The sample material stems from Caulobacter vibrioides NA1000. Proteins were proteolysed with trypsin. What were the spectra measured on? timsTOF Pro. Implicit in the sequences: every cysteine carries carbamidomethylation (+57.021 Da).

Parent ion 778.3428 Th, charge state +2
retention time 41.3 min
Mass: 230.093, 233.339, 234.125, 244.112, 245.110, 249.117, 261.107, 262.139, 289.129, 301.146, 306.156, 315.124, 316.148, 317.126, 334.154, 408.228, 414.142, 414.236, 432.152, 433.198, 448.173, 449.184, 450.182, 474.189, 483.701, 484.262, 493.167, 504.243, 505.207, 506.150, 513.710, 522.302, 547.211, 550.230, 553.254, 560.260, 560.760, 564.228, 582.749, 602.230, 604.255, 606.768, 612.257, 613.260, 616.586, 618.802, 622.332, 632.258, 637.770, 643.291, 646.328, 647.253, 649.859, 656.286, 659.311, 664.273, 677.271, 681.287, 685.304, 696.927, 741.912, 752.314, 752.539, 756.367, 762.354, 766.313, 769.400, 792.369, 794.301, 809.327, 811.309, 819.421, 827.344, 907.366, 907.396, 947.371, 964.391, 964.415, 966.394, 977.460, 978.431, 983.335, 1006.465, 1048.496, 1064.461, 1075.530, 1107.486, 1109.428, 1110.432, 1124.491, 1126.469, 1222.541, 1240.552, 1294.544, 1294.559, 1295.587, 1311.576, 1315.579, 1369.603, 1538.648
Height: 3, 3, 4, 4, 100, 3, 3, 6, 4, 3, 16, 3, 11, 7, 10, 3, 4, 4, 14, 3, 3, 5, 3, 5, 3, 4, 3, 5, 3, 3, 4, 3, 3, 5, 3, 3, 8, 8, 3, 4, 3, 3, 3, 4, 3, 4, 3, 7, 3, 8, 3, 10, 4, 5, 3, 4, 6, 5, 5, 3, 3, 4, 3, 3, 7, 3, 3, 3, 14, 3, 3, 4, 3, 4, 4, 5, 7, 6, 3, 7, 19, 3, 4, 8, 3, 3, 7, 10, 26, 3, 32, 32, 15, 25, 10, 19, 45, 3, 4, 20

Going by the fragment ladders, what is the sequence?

The precursor at m/z 778.3428 with charge 2+ has a neutral mass of 1554.671 Da.

Reading from the C-terminal end, the y series starts at water plus a proton (19.018):
y2 245.110: +226.092 = a gap that could be E + P
y3 316.148: +71.038 = A
y? 1006.465: +690.317 = a gap, not read here
y? 1222.541: +216.076 = a gap that could be D + T, or E + S
y? 1369.603: +147.062 = F
Difference between MH+ and the last y ion: 186.08 = W

From a start of one proton (1.007), the b ions read from the N-terminal end:
b2 334.154: +333.147 = a gap that could be F + W
b3 449.184: +115.030 = D
b4 550.230: +101.046 = T
b5 664.273: +114.043 = N
b6 827.344: +163.071 = Y
b7 964.391: +137.047 = H
b9 1240.552: +276.161 = a gap that could be L/I + Y
b10 1311.576: +71.024 = A
Remainder from the last b ion to MH+ minus water: 226.09 = a gap that could be E + P

Partial sequence: WFDTNYH(276.161 Da)A(226.092 Da).

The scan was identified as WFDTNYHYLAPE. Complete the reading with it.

- YL: calculated 276.147, observed 276.161
- PE: calculated 226.095, observed 226.092
Whole peptide: calculated 1554.678 Da, measured 1554.671.

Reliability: near certain, 99%
Matched peaks:
245.110 y2
316.148 y3
1006.465 y8
1222.541 y10
1369.603 y11
685.304 y11++
334.154 b2
449.184 b3
550.230 b4
664.273 b5
827.344 b6
964.391 b7
564.228 b8++
1240.552 b9
1311.576 b10
656.286 b10++
647.253 b5-NH3
809.327 b6-H2O
947.371 b7-NH3
474.189 b7-NH3++
1109.428 b8-H2O
1110.432 b8-NH3
612.257 b9-NH3++
1294.559 b10-NH3
306.156 a2